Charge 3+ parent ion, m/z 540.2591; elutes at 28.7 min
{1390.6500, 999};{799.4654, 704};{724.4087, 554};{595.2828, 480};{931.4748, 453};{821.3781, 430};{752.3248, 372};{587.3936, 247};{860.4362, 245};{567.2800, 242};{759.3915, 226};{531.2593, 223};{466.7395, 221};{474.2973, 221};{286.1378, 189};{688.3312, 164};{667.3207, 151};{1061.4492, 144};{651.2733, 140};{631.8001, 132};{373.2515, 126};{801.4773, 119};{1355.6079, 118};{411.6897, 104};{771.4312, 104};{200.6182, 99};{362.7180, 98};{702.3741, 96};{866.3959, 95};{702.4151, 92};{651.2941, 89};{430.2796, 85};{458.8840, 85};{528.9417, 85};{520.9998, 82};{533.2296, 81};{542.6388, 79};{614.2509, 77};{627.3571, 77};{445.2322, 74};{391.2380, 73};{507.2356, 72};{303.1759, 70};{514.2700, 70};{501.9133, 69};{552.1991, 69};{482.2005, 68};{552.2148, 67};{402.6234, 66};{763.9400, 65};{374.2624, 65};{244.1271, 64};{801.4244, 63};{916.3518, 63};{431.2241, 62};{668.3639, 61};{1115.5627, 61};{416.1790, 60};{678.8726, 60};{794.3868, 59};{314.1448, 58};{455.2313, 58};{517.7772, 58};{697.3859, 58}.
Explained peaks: 303.1759 y2+ +QR, 702.3741 y5+ +HYV, 759.3915 y6+ +G, 860.4362 y7+ +T, 931.4748 y8+ +A, 567.2800 y10++ +AM, 631.8001 y11++ +E, 667.3207 y12++ +A, 1390.6500 y13+ +G, 501.9133 y14+++ +L, 286.1378 b3+ +DLG
Rank 1: DLGAEAMATGHYVQR [near certain]
Mods: none | Chemical formula: C68H107N21O23S | Calculated mass: 1617.7569 Da | Precursor error: -0.9 ppm | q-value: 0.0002 | Protein match: tRNA-specific 2-thiouridylase MnmA (mnmA, P58074) | Protein positions: 125-139 | Neutral mass: 1617.755 Da | Order taken from the database: A6-M7, H11-V13, Q14-R15
Apparently also in the isolation window: IGEHSAPEPDLTVVR [z=3] - 595.2828 b6+, 702.4151 y6+, 799.4654 y7+, 821.3781 b8+

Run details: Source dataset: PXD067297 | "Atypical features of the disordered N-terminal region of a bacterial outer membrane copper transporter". Sample: Caulobacter vibrioides NA1000. Experimental condition: strain: NA1000; medium: PYE. Protease used: trypsin. Spectra from timsTOF Pro.